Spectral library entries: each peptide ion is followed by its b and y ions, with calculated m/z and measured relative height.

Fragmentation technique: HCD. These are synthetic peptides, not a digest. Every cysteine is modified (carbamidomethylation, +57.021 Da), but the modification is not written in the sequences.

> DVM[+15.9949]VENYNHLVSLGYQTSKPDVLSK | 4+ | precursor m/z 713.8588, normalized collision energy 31
{147.113, 31} = y1
{215.103, 75} = b2
{234.145, 60} = y2
{347.229, 15} = y3
{362.138, 100} = b3
{446.297, 27} = y4
{461.206, 12} = b4
{487.779, 18} = y9²⁺
{551.809, 10} = y10²⁺
{624.679, 5} = y17³⁺
{633.340, 13} = y11²⁺
{658.377, 74} = y6
{661.851, 21} = y12²⁺
{662.693, 8} = y18³⁺
{717.048, 9} = y19³⁺
{718.393, 17} = y13²⁺
{755.062, 24} = y20³⁺
{761.909, 39} = y14²⁺
{786.472, 9} = y7
{798.076, 57} = y21³⁺
{811.443, 41} = y15²⁺
{831.099, 62} = y22³⁺
{867.985, 19} = y16²⁺
{873.504, 30} = y8
{880.111, 51} = y23³⁺
{936.515, 12} = y17²⁺
{974.552, 47} = y9
{993.536, 13} = y18²⁺
{1102.610, 9} = y10
{1196.611, 6} = y21²⁺
{1322.695, 11} = y12
{1522.811, 5} = y14

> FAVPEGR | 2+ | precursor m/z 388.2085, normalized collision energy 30
{175.119, 14} = y1
{219.113, 59} = b2
{229.622, 21} = y4²⁺
{232.140, 19} = y2
{318.181, 3} = b3
{361.183, 4} = y3
{458.236, 100} = y4
{557.304, 28} = y5
{628.341, 16} = y6

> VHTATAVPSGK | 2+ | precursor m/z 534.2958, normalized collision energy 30
{147.113, 29} = y1
{204.134, 11} = y2
{237.135, 100} = b2
{338.182, 21} = b3
{388.219, 94} = y4
{389.216, 12} = b8²⁺
{484.762, 63} = y10²⁺
{487.287, 7} = y5
{558.325, 14} = y6
{581.304, 8} = b6
{659.372, 8} = y7
{680.373, 15} = b7
{730.409, 25} = y8
{831.457, 82} = y9

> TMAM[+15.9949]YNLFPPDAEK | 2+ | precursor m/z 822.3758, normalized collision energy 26
{147.113, 1} = y1
{233.095, 6} = b2
{276.155, 1} = y2
{304.133, 6} = b3
{347.193, 3} = y3
{451.168, 7} = b4
{462.219, 1} = y4
{559.272, 6} = y5
{614.231, 2} = b5
{656.325, 100} = y6
{706.332, 2} = y12²⁺
{728.274, 2} = b6
{803.393, 24} = y7
{841.358, 6} = b7
{916.477, 8} = y8
{988.427, 7} = b8
{1030.520, 12} = y9
{1193.584, 12} = y10
{1340.619, 3} = y11
{1411.656, 3} = y12

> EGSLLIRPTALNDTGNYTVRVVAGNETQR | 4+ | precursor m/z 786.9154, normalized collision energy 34
{175.119, 26} = y1
{187.071, 16} = b2
{274.103, 27} = b3
{303.178, 7} = y2
{387.187, 13} = b4
{388.188, 3} = y7²⁺
{404.225, 16} = y3
{500.271, 5} = b5
{519.801, 3} = b10²⁺
{533.268, 3} = y4
{565.307, 4} = y10²⁺
{614.841, 8} = y11²⁺
{665.365, 29} = y12²⁺
{704.332, 18} = y6
{746.897, 24} = y13²⁺
{775.369, 24} = y7
{792.735, 4} = y22³⁺
{803.918, 21} = y14²⁺
{832.429, 100} = y15²⁺
{844.769, 36} = y23³⁺
{874.438, 24} = y8
{882.463, 91} = y24³⁺
{882.953, 81} = y16²⁺
{908.465, 4} = b17²⁺
{914.479, 21} = b26³⁺
{920.158, 65} = y25³⁺
{940.466, 52} = y17²⁺
{957.853, 18} = y26³⁺
{973.506, 9} = y9
{986.863, 21} = y27³⁺
{997.488, 64} = y18²⁺
{1005.871, 16} = y28³⁺
{1038.594, 14} = b10
{1054.030, 7} = y19²⁺
{1089.549, 5} = y20²⁺
{1151.678, 10} = b11
{1188.599, 14} = y22²⁺

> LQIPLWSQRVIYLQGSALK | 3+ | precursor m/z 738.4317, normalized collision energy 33
{147.113, 7} = y1
{242.150, 100} = b2
{260.197, 6} = y2
{331.234, 3} = y3
{355.234, 10} = b3
{418.266, 2} = y4
{475.287, 6} = y5
{603.346, 4} = y6
{716.430, 4} = y7
{731.922, 5} = y13²⁺
{749.432, 1} = b12²⁺
{824.962, 11} = y14²⁺
{879.493, 5} = y8
{881.504, 8} = y15²⁺
{930.031, 94} = y16²⁺
{986.573, 25} = y17²⁺
{992.578, 3} = y9
{1050.602, 2} = y18²⁺
{1462.838, 1} = y13